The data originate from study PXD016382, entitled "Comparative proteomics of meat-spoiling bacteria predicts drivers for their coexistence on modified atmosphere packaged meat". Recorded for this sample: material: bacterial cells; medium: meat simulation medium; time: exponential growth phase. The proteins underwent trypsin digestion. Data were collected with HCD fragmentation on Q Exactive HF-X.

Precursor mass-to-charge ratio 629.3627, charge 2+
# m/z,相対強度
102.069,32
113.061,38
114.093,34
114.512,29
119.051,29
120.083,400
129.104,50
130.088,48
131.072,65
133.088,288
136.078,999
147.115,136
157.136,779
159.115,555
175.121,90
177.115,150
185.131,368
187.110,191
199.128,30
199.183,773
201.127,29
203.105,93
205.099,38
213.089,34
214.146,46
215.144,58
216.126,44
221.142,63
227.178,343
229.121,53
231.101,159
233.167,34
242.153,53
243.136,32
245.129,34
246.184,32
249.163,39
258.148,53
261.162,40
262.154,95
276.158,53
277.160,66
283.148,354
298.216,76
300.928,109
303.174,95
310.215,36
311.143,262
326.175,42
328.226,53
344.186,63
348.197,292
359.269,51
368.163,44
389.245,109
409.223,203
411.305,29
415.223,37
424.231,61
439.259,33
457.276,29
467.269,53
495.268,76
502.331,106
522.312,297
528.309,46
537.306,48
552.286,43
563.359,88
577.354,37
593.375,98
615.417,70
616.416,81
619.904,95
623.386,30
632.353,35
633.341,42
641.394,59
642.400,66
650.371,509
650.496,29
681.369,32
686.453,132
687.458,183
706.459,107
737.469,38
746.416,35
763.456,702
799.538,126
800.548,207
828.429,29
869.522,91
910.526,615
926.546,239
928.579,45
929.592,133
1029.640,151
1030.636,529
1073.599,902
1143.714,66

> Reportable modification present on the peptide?
No, there is none to report.

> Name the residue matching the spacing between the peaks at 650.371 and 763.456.
Subtraction gives 113.085, which matches the residue mass of leucine or isoleucine (L/I) (113.084).

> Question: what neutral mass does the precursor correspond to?
Multiplying (m/z − 1.00728) by 2 gives a neutral mass of 1256.711 Da.

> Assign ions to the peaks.
175.121 -> y1 +R, 262.154 -> y2 +S, 409.223 -> y3 +F, 522.312 -> y4 +I, 650.371 -> y5 +Q, 763.456 -> y6 +L, 910.526 -> y7 +F, 1073.599 -> y8 +Y, 537.306 -> y8++, 185.131 -> b2 +AI, 348.197 -> b3 +Y, 495.268 -> b4 +F, 245.129 -> y2-NH3, 633.341 -> y5-NH3, 157.136 -> a2, 467.269 -> a4, 233.167 -> FL-CO internal, 242.153 -> LQ internal, 249.163 -> IY-CO internal, 261.162 -> FL internal, 277.160 -> IY internal, 283.148 -> YF-CO internal, 311.143 -> YF internal, 424.231 -> IYF internal, 552.286 -> YFLQ internal, 120.083 -> imm F, 136.078 -> imm Y

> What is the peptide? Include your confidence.
1. AIYFLQIFSR: very high
Looks chimeric with: LLTELALLLEK [z=2] - 147.115 -> y1, 227.178 -> b2, 276.158 -> y2, 328.226 -> b3, 389.245 -> y3, 502.331 -> y4, 615.417 -> y5, 641.394 -> b6, 686.453 -> y6, 799.538 -> y7, 928.579 -> y8